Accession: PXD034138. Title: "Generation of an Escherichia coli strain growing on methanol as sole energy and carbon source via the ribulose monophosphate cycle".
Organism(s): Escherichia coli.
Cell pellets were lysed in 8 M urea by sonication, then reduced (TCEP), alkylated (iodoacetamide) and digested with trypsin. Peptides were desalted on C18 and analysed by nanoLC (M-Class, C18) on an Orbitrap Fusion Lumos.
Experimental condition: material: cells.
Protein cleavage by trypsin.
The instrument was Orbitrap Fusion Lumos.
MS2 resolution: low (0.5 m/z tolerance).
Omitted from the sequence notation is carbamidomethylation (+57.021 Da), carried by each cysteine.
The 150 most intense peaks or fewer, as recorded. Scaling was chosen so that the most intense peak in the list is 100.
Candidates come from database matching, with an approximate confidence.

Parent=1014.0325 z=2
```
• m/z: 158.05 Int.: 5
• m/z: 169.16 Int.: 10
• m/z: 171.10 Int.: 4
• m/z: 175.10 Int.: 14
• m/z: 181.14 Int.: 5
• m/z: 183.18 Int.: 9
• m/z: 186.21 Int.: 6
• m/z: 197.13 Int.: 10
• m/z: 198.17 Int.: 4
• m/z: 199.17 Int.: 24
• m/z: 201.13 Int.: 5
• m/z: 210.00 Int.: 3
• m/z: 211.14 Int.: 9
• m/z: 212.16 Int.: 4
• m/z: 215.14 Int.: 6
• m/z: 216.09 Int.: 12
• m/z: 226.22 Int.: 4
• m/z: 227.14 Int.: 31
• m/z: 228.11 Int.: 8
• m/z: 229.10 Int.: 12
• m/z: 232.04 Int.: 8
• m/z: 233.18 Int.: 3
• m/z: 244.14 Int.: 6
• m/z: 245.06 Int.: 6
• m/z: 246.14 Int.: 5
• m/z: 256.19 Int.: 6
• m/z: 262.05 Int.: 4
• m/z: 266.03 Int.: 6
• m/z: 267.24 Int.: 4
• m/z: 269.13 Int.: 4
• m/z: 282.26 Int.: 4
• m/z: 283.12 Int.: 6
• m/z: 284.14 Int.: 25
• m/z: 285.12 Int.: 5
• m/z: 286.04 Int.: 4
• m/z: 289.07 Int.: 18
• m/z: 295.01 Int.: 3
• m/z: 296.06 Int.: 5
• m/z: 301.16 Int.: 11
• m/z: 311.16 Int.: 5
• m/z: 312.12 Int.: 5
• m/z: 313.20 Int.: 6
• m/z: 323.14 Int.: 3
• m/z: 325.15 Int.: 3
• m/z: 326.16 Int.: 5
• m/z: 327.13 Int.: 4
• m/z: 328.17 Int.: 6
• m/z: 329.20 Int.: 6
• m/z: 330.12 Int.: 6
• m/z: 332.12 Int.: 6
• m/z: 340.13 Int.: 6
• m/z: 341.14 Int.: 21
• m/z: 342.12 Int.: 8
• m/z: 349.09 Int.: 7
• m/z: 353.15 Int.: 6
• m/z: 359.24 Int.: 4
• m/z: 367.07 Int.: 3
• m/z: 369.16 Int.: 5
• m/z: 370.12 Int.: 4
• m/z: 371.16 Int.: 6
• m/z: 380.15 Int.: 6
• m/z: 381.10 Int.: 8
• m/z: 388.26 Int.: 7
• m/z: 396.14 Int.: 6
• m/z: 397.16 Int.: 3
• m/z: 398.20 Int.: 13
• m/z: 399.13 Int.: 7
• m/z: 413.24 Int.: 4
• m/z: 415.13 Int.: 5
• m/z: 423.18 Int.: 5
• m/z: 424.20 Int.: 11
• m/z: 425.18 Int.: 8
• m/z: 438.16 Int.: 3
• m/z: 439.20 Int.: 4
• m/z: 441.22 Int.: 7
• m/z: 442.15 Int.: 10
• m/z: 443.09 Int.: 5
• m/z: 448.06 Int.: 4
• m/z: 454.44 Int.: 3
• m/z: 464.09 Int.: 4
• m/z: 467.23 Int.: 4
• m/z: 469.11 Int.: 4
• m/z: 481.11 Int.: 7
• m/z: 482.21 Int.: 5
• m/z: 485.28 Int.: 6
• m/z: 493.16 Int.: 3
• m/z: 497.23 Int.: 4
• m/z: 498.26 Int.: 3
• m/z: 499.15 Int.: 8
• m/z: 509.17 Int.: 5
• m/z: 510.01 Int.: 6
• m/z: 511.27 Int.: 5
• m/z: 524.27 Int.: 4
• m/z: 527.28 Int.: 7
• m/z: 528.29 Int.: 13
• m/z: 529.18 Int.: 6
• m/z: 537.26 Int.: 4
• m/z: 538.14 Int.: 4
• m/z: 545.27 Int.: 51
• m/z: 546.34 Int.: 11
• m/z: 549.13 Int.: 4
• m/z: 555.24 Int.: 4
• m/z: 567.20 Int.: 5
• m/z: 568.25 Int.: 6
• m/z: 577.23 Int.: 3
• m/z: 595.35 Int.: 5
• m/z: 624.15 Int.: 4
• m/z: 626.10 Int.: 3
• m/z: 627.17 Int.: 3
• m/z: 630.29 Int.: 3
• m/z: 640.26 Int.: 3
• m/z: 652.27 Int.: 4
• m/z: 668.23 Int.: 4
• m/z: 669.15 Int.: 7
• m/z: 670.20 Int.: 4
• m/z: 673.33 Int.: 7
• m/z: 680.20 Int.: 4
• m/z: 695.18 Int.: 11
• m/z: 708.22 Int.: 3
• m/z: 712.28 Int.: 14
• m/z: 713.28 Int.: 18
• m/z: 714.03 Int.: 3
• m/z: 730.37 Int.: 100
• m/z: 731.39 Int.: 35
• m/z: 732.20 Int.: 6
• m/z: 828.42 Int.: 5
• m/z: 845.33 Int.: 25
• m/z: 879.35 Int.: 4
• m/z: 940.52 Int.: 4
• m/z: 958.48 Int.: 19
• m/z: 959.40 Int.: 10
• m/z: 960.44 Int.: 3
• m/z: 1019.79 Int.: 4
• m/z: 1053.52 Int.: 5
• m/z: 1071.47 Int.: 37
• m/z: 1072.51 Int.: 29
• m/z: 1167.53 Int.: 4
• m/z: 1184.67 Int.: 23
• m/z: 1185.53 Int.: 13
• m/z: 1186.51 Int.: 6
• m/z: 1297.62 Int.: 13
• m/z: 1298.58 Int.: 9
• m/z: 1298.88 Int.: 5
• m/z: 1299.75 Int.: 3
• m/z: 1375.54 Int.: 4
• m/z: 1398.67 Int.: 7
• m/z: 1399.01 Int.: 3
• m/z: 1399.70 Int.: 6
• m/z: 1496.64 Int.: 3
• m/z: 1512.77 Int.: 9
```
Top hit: (+43.01)-GMGPENTLILIDGKPVSSR
How sure: 0.85
Not ruled out: -
Elemental formula: C86H147N25O29S
Theoretical neutral mass: 2026.0517 Da
Mass error: -0.6 ppm
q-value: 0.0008
Precursor neutral mass: 2026.050 Da
Order not shown by the fragments: G1-M2, P4-E5, N6-L8, P15-V16
What each peak is: 730.37 y7, 545.27 y5, 1071.47 y10, 731.39 y7 isotope, 1072.51 y10 isotope, 845.33 y8, 1184.67 y11, 958.48 y9, 289.07 b3, 713.28 b7-NH3, 712.28 b7-H2O, 175.10 y1, 528.29 y5-NH3, 1185.53 y11 isotope, 1297.62 b12, 546.34 y5 isotope, 959.40 y9 isotope, 1298.58 b12 isotope, 1512.77 y14, 232.04 b2, 349.09 y3, 673.33 y6, 245.06 y2-NH3, 332.12 y3-NH3, 244.14 y2-H2O, 158.05 y1-NH3, 828.42 y8-NH3, 940.52 y9-H2O, 262.05 y2, 497.23 b5-H2O